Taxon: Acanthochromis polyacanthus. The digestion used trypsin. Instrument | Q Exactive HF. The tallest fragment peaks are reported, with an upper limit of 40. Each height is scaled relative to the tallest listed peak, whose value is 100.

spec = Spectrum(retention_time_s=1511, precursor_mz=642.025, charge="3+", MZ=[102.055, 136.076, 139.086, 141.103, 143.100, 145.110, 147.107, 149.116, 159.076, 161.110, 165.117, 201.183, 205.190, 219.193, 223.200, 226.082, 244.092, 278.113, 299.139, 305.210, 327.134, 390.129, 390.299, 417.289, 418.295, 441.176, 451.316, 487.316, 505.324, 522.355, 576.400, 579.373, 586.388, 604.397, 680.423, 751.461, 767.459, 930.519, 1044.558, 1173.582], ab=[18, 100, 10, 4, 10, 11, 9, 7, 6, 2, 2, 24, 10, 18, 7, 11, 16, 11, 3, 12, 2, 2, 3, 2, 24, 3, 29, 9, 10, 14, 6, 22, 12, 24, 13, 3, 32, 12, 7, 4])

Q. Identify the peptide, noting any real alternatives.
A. [iTRAQ8plex]-ISVYYNEATGAK[iTRAQ8plex] 99%

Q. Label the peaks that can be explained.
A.
* 136.076 = Y immonium
* 767.459 = b4
* 451.316 = y1
* 604.397 = b3
* 418.295 = b1
* 579.373 = y3
* 102.055 = E immonium
* 244.092 = int NE
* 522.355 = y2
* 680.423 = y4
* 586.388 = b3-H2O
* 305.210 = tag ion
* 930.519 = b5
* 226.082 = int NE-H2O
* 278.113 = int YN
* 505.324 = b2
* 487.316 = b2-H2O
* 1044.558 = b6
* 159.076 = int TG
* 576.400 = a3
* 390.299 = a1
* 751.461 = y5
* 441.176 = int YYN
* 299.139 = int YY-CO
* 327.134 = int YY

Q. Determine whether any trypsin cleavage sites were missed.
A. The peptide contains none.